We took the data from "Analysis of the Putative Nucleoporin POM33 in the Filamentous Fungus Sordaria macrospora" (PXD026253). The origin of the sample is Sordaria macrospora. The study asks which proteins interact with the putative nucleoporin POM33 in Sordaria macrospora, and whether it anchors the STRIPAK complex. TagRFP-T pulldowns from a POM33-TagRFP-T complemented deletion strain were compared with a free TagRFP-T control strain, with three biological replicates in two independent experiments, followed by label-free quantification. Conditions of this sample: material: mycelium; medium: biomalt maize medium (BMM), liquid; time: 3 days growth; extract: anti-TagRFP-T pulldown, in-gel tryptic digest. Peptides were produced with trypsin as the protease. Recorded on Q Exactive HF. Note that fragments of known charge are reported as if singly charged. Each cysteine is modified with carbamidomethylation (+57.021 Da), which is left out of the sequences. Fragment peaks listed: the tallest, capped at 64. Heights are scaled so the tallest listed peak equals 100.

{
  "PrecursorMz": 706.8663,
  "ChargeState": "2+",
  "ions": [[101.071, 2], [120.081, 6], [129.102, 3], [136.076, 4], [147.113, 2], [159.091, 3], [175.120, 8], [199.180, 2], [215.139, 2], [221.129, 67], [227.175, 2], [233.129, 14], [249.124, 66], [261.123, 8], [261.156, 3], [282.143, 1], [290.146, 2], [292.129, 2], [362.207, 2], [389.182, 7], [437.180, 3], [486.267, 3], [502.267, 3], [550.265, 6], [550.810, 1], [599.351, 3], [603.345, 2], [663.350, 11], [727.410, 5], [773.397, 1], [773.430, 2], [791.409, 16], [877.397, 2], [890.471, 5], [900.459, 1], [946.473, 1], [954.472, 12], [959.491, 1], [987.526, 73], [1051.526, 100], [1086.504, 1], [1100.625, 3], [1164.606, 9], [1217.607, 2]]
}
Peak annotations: 175.120 (y1) | 290.146 (y2) | 437.180 (y3) | 550.265 (y4) | 663.350 (y5) | 791.409 (y6) | 954.472 (y7) | 1051.526 (y8) | 1164.606 (y9) | 249.124 (b2) | 362.207 (b3) | 486.267 (y4-CH4SO) | 599.351 (y5-CH4SO) | 727.410 (y6-CH4SO) | 773.397 (y6-H2O) | 890.471 (y7-CH4SO) | 987.526 (y8-CH4SO) | 221.129 (a2) | 199.180 (int. LL-CO) | 227.175 (int. LL) | 233.129 (int. PY-CO) | 261.123 (int. PY) | 292.129 (int. YQ) | 389.182 (int. PYQ) | 502.267 (int. IPYQ) | 101.071 (imm Q) | 120.081 (imm F) | 136.076 (imm Y)
Proposed peptide: TFIPYQLLM[Oxidation]DR, probability 0.99
PTMs: oxidation on M9
Calculated mass: 1411.7170 Da
Precursor mass error: +0.8 ppm
Matched intensity: 93%
Backbone bonds with an ion: 9 of 10
Protein match: Siderophore iron transporter (SMACR_06384, A0A8S8ZNW5)
Location: 344-354
Observed mass: 1411.718 Da